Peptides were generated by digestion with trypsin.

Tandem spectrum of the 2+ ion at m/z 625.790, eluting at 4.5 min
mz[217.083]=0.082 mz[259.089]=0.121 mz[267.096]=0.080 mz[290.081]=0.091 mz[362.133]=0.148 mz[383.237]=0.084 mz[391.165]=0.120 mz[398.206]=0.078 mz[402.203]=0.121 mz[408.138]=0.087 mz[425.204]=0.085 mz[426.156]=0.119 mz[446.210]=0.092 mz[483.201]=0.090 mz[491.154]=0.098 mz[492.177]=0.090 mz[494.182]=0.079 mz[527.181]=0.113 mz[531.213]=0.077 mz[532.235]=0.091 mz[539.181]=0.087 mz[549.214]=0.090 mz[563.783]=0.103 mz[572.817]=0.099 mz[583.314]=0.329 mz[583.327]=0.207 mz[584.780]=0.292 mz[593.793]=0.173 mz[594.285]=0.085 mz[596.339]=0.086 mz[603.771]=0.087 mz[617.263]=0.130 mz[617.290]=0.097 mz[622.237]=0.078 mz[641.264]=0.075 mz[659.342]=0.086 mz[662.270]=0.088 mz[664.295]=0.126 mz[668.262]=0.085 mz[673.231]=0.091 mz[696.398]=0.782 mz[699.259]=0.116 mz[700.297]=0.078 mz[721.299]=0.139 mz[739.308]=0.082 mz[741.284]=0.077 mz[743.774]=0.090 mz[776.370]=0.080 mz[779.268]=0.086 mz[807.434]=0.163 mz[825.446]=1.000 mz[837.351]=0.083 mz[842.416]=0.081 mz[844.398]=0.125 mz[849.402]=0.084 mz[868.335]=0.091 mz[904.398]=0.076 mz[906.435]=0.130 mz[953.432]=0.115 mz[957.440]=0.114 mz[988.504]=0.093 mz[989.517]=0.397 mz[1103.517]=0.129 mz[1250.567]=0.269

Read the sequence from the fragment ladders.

Precursor neutral mass is 1249.565 Da (m/z 625.790, charge state 2+).

y-ion series, C-terminus onward, starting at 19.018 (water plus a proton):
y(n) 383.237: +364.219 = a gap (residues unknown)
y(n) 583.314: +200.077 = a gap (could be A + E, in either order)
y(n) 696.398: +113.084 = L/I
y(n) 825.446: +129.048 = E
y(n) 988.504: +163.058 = Y
y(n) 1103.517: +115.013 = D
Remainder from the last y ion to MH+: 147.06 = M(+15.99)

In the b series, reading runs from the N-terminus and begins at a proton (1.007):
b(n) 668.262: +667.255 = a gap (residues unknown)
b(n) 739.308: +71.046 = A
b(n) 868.335: +129.027 = E
MH+ less water exceeds the last b ion by 364.23, corresponding to a gap (residues unknown)

Reading, N- to C-terminus: M[Oxidation]DYELAE<gap 364.219> (unresolved stretches are given as masses). Each L may be isoleucine.

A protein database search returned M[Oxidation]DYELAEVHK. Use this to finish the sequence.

Gap 364.219 -> VHK (364.222)
Peptide mass: 1249.565 Da (calculated).

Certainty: secure, 99%
Annotated peaks: 362.133 is b(3)-CH4SO | 383.237 is y(3) | 408.138 is internal-DYE | 583.314 is y(5) | 617.263 is p-NH3^2 | 668.262 is b(5) | 696.398 is y(6) | 721.299 is b(6)-H2O | 739.308 is b(6) | 807.434 is y(7)-H2O | 825.446 is y(7) | 868.335 is b(7) | 988.504 is y(8) | 1103.517 is y(9) | 1250.567 is p